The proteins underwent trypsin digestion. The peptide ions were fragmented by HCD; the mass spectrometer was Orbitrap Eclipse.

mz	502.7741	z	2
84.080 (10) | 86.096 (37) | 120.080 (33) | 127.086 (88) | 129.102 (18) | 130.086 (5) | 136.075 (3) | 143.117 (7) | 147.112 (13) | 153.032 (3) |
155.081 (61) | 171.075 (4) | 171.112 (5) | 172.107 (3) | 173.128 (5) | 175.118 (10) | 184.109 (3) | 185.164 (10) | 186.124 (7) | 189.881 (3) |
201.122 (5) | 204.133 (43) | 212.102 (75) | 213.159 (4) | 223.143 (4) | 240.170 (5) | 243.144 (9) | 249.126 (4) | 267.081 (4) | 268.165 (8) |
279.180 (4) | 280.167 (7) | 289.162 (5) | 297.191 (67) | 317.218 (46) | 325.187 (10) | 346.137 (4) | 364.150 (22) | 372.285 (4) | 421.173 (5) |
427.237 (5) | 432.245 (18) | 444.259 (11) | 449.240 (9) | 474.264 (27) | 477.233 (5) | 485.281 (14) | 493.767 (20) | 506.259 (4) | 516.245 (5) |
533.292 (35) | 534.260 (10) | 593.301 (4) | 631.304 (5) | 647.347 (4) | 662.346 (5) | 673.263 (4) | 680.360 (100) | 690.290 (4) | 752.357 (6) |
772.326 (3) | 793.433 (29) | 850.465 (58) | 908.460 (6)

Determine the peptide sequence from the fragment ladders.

The precursor has m/z 502.7741 and charge 2+, which gives a neutral mass of 1003.534 Da.

y series, C-terminal end first, starting from the mass of water plus a proton (19.018):
y1 147.112: +128.094 = K
y2 204.133: +57.021 = G
y3 317.218: +113.085 = L/I
y4 432.245: +115.027 = D
y5 533.292: +101.047 = T
y6 680.360: +147.068 = F
y8 850.465: +170.105 = a gap, perhaps A + V, or G + L/I
Difference between MH+ and the last y ion: 154.08 = a gap, perhaps G + P

b series, read from the N-terminus, starting from a proton (1.007):
b2 155.081: +154.074 = a gap, perhaps G + P
b3 212.102: +57.021 = G
b4 325.187: +113.085 = L/I

What the steps support is (154.074 Da)GLFTDLGK; they leave the rest open. I and L are not distinguished.

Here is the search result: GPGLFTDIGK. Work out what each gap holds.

154.074: GP, 154.074 by calculation
The peptide's calculated mass is 1003.534 Da.

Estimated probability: 99%
Marked peaks: y6 680.36, a2 127.09, b3 212.10, a4 297.19, b2 155.08, y8 850.47, y3 317.22, y2 204.13, imm L/I 86.10, y5 533.29, imm F 120.08, y9^2 474.26, int FTD 364.15, parent-H2O^2 493.77, y1-H2O 129.10, y4 432.25, y1 147.11, imm K-NH3 84.08, b4 325.19, int PGL 268.17, y2-H2O 186.12, int GL-CO 143.12, int LFTD 477.23, y6-H2O 662.35, y1-NH3 130.09, int PGLFTD 631.30, int GL 171.11, int FTD-H2O 346.14, a3 184.11